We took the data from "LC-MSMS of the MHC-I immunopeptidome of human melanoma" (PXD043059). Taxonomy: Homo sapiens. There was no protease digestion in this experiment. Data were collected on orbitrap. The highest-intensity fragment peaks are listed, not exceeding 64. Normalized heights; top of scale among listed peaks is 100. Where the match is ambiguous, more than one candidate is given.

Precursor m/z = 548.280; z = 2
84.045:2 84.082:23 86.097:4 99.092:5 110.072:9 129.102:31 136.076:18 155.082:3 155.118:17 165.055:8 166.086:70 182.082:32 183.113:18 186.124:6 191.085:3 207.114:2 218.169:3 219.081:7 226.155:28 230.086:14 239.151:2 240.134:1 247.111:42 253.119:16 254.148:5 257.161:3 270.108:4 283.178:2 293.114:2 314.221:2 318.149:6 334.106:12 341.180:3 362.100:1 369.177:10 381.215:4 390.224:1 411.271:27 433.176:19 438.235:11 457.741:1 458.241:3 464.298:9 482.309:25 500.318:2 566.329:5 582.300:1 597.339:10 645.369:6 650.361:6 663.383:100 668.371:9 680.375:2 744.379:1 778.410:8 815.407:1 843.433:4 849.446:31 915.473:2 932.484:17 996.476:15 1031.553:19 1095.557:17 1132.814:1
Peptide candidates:
#1 VM(ox)ADPKGKAY (secure, 99%)
PTMs: oxidation on M2
Molecular formula: C48H78N12O15S
Species: Homo sapiens
Annotated peaks: y1 at 182.082, y2 at 253.119, y3 at 381.215, y4 at 438.235, y5 at 566.329, y6 at 663.383, y7 at 778.410, y8 at 849.446, y9 at 996.476, b2 at 247.111, b3 at 318.149, b4 at 433.176, b8 at 843.433, b9++ at 457.741, y9-CH4SO at 932.484, b2-CH4SO at 183.113, b3-CH4SO at 254.148, b4-CH4SO at 369.177, precursor at 1095.557, int. KG at 186.124, int. M(ox)A-CO at 191.085, int. M(ox)A at 219.081, int. PK at 226.155, int. GKA at 257.161, int. PKG at 283.178, int. KGK at 314.221, int. M(ox)AD at 334.106, int. DPK at 341.180, int. PKGK at 411.271, int. PKGKA at 482.309, imm. K-NH3 at 84.082, imm. Y at 136.076